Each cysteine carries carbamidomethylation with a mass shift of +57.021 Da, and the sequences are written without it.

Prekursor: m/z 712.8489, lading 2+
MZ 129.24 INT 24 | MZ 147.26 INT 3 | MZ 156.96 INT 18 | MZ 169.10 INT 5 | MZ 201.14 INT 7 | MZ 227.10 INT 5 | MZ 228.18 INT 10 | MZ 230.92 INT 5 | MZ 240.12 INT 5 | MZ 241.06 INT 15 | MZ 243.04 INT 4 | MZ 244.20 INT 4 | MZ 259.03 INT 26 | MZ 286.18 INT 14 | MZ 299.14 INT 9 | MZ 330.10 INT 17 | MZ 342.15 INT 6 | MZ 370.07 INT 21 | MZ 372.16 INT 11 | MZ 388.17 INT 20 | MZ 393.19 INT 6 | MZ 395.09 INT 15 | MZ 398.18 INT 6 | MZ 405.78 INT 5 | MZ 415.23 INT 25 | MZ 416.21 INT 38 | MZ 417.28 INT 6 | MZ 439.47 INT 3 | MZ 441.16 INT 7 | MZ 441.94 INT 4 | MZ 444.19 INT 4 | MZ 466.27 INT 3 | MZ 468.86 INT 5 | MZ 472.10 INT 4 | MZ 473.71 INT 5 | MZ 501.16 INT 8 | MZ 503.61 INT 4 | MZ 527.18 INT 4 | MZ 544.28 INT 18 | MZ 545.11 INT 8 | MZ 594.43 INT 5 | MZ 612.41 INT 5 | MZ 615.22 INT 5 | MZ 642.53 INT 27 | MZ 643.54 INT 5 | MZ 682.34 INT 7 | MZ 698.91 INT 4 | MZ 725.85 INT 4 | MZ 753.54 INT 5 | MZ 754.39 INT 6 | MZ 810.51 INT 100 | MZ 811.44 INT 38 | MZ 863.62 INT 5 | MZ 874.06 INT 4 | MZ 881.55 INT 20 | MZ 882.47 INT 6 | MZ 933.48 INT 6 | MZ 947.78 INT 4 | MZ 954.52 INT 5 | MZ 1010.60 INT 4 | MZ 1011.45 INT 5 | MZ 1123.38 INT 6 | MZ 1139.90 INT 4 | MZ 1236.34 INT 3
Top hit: (carb)-IEEEAPAPEPATK [strong]
PTMs: carbamylation on the N-terminus | Precursor error: +0.1 ppm | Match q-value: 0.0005 | Protein: MucR family transcriptional regulator (BK022_02285, A0A1S1PA01) | Measured neutral mass: 1423.683 Da | Residues whose order the peaks leave open: P6-A7, P8-E9, P10-T12
Ion assignments: 129.24 = a1+ or y1-H2O+, 147.26 = y1+, 156.96 = b1+, 286.18 = b2+, 405.78 = y8++, 415.23 = b3+, 416.21 = y4+, 417.28 = y4+ M+1, 544.28 = b4+, 545.11 = b4+ M+1, 615.22 = b5+, 642.53 = y6+, 643.54 = y6+ M+1, 810.51 = y8+, 811.44 = y8+ M+1, 881.55 = y9+, 882.47 = y9+ M+1, 1010.60 = y10+

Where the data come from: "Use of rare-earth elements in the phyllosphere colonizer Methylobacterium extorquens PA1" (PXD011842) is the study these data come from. Taxon: Methylorubrum extorquens PA1. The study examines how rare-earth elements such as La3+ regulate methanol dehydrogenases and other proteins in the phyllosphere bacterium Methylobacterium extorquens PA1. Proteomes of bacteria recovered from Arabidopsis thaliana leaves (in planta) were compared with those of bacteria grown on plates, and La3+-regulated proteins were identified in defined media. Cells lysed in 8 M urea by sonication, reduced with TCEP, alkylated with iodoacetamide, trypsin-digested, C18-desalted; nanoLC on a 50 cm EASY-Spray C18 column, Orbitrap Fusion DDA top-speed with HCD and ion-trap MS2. Sample conditions: strain: PA1; material: bacterial cells. The digesting enzyme was trypsin. Note that the data were acquired on Orbitrap Fusion with HCD fragmentation. Fragment tolerance: 0.5 m/z.